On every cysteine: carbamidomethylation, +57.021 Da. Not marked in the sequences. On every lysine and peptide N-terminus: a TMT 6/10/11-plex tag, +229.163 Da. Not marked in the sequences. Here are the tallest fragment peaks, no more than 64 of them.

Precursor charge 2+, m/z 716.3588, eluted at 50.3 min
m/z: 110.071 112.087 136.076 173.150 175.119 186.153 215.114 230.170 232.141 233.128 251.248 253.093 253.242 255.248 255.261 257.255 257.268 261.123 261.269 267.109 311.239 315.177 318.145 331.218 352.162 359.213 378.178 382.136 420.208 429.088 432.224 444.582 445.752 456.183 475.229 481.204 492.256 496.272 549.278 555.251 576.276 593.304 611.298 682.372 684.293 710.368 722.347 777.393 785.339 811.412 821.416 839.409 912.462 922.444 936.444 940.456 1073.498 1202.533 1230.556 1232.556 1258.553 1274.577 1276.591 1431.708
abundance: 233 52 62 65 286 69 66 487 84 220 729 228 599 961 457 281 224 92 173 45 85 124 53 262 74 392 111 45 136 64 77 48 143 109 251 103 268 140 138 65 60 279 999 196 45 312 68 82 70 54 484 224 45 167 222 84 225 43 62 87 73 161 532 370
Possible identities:
* EHDVETPYGR (confidence 99%)
Share of listed intensity explained: 57%
Cleavages seen: 8 of 9
Order not fixed by the main ion series: P7-Y8
Labelled peaks:
b(3): 611.30
intact tag: 230.17
y(7): 821.42
b(1): 359.21
parent: 1431.71
b(4): 710.37
y(1): 175.12
y(5): 593.30
y(4): 492.26
a(1): 331.22
y(4)-17: 475.23
imm(H): 110.07
internal-HD: 253.09
y(9): 1073.50
b(5): 839.41
y(8): 936.44
internal-PY-28: 233.13
a(4): 682.37
b(6)-18: 922.44
b(2): 496.27
b(5)^2+: 420.21
y(3)-17: 378.18
internal-HDVE: 481.20
internal-PY: 261.12
y(2): 232.14
b(6): 940.46
internal-HDV: 352.16
y(6): 722.35
y(2)-17: 215.11
imm(Y): 136.08
y(5)-17: 576.28
a(5): 811.41
internal-PYG: 318.15
imm(R-17): 112.09
a(6): 912.46

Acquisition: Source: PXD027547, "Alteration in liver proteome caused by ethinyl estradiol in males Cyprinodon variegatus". Organism(s): Cyprinodon variegatus. The digesting enzyme was trypsin. The mass spectrometer used for acquisition was LTQ Orbitrap Elite.